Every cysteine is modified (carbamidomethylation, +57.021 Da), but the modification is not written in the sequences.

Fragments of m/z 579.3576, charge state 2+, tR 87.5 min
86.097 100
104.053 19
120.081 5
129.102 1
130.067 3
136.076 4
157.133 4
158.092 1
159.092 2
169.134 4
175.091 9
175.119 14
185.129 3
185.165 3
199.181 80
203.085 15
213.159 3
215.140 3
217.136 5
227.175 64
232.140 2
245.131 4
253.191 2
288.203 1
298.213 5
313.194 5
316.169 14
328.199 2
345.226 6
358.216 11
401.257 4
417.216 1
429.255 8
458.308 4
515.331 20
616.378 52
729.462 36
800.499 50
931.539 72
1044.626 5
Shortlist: {"LLMAITGLGIR": "low, 50%", "LIMAITGLGIR": "low, 50%"}
These differ only by I and L, which have the same mass.
Measured neutral mass: 1156.701 Da
Marked peaks for the leading candidate:
86.097: imm(L/I)
199.181: a2
931.539: y9
227.175: b2
616.378: y6
800.499: y8
729.462: y7
515.331: y5
104.053: imm(M)
203.085: int(MA)
175.119: y1
316.169: int(LMA)
358.216: b3
175.091: int(MA-CO)
429.255: b4
345.226: y3
1044.626: y10
217.136: int(LM-CO)
401.257: a4
157.133: int(AI-CO)
245.131: int(LM)
458.308: y4
185.129: int(AI)
215.140: int(IT)
328.199: y3-NH3
417.216: int(MAIT)
158.092: y1-NH3
288.203: y2

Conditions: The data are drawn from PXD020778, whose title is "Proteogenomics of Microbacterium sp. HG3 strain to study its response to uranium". Species sampled: Microbacterium sp. Protein cleavage by trypsin. These spectra were measured on Q Exactive HF.